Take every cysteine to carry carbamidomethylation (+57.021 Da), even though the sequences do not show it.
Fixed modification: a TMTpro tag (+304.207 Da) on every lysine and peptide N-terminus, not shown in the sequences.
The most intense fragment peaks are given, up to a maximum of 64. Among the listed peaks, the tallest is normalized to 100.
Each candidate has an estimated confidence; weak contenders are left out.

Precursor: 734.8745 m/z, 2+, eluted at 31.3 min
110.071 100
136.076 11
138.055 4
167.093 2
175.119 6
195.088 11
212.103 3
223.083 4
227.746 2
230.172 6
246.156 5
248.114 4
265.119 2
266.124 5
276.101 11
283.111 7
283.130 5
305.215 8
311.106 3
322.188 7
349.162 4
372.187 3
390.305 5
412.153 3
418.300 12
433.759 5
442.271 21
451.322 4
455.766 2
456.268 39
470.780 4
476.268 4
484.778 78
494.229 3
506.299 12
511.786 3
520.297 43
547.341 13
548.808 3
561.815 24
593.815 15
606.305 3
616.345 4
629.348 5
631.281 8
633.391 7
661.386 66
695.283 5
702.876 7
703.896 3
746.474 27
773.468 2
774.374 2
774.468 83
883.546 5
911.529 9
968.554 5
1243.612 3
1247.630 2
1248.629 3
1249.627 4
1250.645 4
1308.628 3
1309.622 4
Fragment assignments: {"283.130": "y2", "695.283": "y6", "418.300": "b1", "547.341": "b2", "661.386": "b3", "774.468": "b4", "911.529": "b5", "456.268": "b5 2+", "968.554": "b6", "484.778": "b6 2+", "520.297": "b7 2+", "593.815": "b8 2+", "265.119": "y2-H2O", "412.153": "y3-H2O", "631.281": "y6-CH4SO", "476.268": "b6-NH3 2+", "511.786": "b7-NH3 2+", "390.305": "a1", "633.391": "a3", "746.474": "a4", "702.876": "precursor-CH4SO 2+", "167.093": "internal HG-CO", "195.088": "internal HG", "266.124": "internal HGA", "276.101": "internal GAM(+15.99)", "283.111": "internal M(+15.99)Y-CO", "311.106": "internal M(+15.99)Y", "110.071": "Imm-H", "136.076": "Imm-Y", "305.215": "whole tag"}
Putative IDs:
- LENLHGAM(+15.99)YT: 99%
Theoretical neutral mass: 1467.7353 Da | Precursor error: -0.6 ppm | Backbone bonds with an ion: 8 of 9 | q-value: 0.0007 | Protein: E3 ubiquitin-protein ligase RNF181 (RNF181, Q9P0P0) | Residues: 144-153 | Order taken from the database: Y9-T10

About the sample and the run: The sample was obtained from Homo sapiens. The sample: material: cells. Enzyme: trypsin. The data were collected using HCD fragmentation.